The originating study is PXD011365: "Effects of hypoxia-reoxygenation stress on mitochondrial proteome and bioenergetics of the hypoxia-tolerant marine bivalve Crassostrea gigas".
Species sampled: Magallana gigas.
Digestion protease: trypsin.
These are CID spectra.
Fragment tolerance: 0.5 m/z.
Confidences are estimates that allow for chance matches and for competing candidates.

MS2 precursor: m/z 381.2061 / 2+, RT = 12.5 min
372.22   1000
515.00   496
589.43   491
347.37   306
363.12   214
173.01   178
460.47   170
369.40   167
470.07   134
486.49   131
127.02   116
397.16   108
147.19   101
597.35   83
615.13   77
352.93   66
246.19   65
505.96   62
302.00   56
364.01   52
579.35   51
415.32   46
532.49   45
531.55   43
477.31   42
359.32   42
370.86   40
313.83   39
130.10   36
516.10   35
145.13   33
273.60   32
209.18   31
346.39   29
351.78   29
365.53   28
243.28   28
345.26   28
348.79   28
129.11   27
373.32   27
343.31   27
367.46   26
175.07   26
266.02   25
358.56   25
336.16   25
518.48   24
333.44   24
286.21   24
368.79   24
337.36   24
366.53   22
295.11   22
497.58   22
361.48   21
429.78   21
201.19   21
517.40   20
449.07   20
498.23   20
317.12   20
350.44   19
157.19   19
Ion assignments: 145.13 is a_2, 147.19 is y_1, 173.01 is b_2, 246.19 is y_2, 347.37 is y_3, 372.22 is p-18^2, 397.16 is b_4-18, 415.32 is b_4, 460.47 is y_4, 589.43 is y_5, 597.35 is b_6-18
Best candidate: GDEITVK
Confidence: secure, 99%
Next best: none close
Formula: C32H56N8O13
Theoretical neutral mass: 760.3967 Da
Error: +1.3 ppm
Share of listed intensity explained: 48%
Bonds covered: 5 of 6
Observed mass: 760.398 Da
Order taken from the database: G1-D2